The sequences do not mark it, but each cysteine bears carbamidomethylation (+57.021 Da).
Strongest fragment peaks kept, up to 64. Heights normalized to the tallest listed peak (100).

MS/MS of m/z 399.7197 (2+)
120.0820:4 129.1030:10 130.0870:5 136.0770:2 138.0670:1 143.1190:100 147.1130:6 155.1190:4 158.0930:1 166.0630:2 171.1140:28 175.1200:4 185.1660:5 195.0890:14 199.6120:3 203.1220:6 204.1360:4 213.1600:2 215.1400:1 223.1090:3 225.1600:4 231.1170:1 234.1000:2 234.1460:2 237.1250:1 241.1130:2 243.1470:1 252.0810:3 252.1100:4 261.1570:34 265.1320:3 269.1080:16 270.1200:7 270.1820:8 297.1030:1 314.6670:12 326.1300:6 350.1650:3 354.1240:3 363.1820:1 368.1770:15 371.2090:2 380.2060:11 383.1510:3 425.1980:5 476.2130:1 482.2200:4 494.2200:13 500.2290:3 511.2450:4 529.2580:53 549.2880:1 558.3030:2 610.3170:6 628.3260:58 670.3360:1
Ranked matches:
  GLVMHGGK	very high, 99%
Modifications: none
Formula: C34H59N11O9S
Calculated mass: 797.4218 Da
Precursor error: +3.8 ppm
Explained intensity: 83%
Cleavages seen: 7 of 7
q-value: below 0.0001
Precursor neutral mass: 797.425 Da
Stretches of unproven order: none
Annotated peaks: y1-18 at 129.1030; y1-17 at 130.0870; a2 at 143.1190; y1 at 147.1130; b2 at 171.1140; internal-LV-28 at 185.1660; internal-HG at 195.0890; y4^2 at 199.6120; internal-VM-28 at 203.1220; y2 at 204.1360; internal-LV at 213.1600; internal-VM at 231.1170; internal-MH-28 at 241.1130; y3-18 at 243.1470; internal-HGG at 252.1100; y3 at 261.1570; y5^2 at 265.1320; internal-MH at 269.1080; b3 at 270.1820; y6^2 at 314.6670; internal-MHG at 326.1300; internal-VMH at 368.1770; y7^2 at 371.2090; y4-18 at 380.2060; internal-MHGG at 383.1510; internal-VMHG at 425.1980; y5 at 529.2580; y6 at 628.3260

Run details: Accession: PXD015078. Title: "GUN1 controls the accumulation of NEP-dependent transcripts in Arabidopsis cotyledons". The sample originates from Arabidopsis thaliana. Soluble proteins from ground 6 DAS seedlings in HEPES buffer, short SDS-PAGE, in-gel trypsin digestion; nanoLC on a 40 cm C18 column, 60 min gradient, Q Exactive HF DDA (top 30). The sample: strain: Col-0; genotype: wild type; material: seedlings (cotyledons); treatment: lincomycin; time: 6 days after sowing; extract: soluble protein fraction. The digesting enzyme was trypsin.